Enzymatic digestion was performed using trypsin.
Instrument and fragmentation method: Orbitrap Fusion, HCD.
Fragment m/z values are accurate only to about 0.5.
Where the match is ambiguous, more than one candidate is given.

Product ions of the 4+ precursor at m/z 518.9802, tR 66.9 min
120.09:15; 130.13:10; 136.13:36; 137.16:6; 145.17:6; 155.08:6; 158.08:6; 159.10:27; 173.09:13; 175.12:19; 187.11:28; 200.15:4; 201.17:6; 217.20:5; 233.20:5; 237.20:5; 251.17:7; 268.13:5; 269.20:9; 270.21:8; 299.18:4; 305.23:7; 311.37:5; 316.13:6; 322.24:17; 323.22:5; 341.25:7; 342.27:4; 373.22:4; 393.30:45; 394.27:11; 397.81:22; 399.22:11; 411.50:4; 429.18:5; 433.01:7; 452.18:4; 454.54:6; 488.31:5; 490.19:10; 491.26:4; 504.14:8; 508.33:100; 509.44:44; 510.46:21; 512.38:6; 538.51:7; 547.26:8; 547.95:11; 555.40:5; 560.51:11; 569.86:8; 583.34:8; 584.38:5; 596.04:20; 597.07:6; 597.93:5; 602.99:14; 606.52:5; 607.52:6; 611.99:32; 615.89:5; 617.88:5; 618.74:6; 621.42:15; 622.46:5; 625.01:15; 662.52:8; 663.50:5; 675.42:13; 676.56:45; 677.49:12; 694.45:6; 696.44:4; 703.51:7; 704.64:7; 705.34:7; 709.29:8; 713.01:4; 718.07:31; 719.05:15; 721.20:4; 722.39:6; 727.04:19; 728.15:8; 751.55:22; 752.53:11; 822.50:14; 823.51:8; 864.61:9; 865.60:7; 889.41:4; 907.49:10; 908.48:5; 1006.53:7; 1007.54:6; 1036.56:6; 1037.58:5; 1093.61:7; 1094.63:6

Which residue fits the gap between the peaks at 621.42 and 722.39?
A residue mass of 101.05, that of threonine (T), matches the observed gap of 100.97.

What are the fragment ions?
y1 +R 175.12 | y2 +F 322.24 | y3 +A 393.30 | y4 +D 508.33 | y5 +L 621.42 | y6 +T 722.39 | b2 +DA 187.11 | b3 +E 316.13 | b4 +G 373.22 | b5 +M 504.14 | b8 +EHH 907.49 | b9 +V 1006.53 | b10 +S 1093.61 | b10^2+ 547.26 | b11^2+ +E 611.99 | b12^2+ +E 676.56 | b13^2+ +T 727.04 | y2-NH3 305.23 | b8-H2O 889.41 | b11-H2O^2+ 602.99 | b13-H2O^2+ 718.07 | a2 159.10 | F immonium 120.09 | y3 isotope 394.27 | y4 isotope 509.44 | y5 isotope 622.46 | b8 isotope 908.48 | b10 isotope 1094.63

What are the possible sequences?
- DAEGMEHHVSEETLDAFR [0.99]

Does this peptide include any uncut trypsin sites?
No, none.

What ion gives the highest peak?
The identity of the m/z 508.33 peak is y4: the last 4 residues (DAFR), charge 1+.

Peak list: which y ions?
y1, y2, y3, y4, y5 and y6.